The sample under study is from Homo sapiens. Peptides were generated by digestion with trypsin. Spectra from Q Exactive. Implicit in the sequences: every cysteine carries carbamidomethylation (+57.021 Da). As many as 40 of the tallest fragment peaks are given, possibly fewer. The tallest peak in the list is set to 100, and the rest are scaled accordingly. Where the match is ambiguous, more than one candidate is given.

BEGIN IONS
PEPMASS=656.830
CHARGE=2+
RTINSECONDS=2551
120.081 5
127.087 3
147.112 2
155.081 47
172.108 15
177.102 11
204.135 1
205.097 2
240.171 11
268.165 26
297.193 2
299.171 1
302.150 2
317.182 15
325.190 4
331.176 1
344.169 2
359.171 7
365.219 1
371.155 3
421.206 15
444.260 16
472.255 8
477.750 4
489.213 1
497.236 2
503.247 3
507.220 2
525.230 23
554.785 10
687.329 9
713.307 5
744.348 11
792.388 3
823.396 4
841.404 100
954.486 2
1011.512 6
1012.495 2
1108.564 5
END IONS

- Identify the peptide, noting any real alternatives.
  GFPGLPGPSGEP(ox)GK
Estimated probability: 0.90

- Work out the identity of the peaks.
  841.404 is y9 | 155.081 is internal PG | 268.165 is internal PGL | 525.230 is internal PGPSGE | 444.260 is a5 | 421.206 is y9^2+ | 317.182 is y3 | 177.102 is a2 | 744.348 is y8 | 554.785 is y12^2+ | 687.329 is y7 | 472.255 is b5 | 359.171 is b4 | 1011.512 is y11 | 120.081 is immonium F | 1108.564 is y12 | 823.396 is y9-H2O | 477.750 is y10^2+ | 503.247 is y5 | 127.087 is internal PG-CO | 371.155 is internal PSGE | 954.486 is y10 | 205.097 is b2 | 147.112 is y1 | 344.169 is y7^2+ | 302.150 is b3 | 365.219 is internal PGLP | 204.135 is y2 | 331.176 is a4 | 299.171 is y3-H2O

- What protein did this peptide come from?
  Collagen alpha-1(II) chain (COL2A1, P02458), residues 993 to 1006 (other genes whose proteins hold it: 1).

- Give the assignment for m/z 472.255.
  m/z 472.255 is labelled b5, which refers to the first 5 residues (GFPGL), charge 1+.

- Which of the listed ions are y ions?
  y1, y2, y3, y5, y7, y8, y9, y10, y11 and y12.